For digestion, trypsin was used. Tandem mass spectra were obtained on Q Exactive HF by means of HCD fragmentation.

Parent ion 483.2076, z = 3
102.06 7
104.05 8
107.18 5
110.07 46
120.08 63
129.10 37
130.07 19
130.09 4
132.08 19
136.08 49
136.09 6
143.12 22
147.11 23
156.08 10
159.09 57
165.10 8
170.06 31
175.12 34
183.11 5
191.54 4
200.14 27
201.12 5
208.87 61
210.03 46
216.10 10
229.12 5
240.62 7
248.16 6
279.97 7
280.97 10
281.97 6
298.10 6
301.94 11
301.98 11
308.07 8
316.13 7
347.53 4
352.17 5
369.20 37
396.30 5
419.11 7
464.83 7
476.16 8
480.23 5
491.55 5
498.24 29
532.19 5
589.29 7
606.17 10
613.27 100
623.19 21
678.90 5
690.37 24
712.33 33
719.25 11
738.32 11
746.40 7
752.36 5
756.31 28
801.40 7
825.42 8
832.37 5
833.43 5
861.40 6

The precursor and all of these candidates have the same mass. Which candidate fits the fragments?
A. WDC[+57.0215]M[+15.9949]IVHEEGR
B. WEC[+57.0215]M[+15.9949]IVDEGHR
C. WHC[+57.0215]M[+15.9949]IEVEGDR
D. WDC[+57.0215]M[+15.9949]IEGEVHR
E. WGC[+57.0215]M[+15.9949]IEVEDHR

Answer: B
Ion types: b and y; matched: 1 for A, 9 for B, 1 for C, 1 for D and 1 for E.

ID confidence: 0.99
Identified fragments:
mz,ion
102.06,immonium E
104.05,immonium M
110.07,immonium H
159.09,immonium W
175.12,y1
240.62,y4-H2O++
316.13,b2
352.17,y3-NH3
369.20,y3
476.16,b3
480.23,y4-H2O
498.24,y4
613.27,y5
623.19,b4
712.33,y6
825.42,y7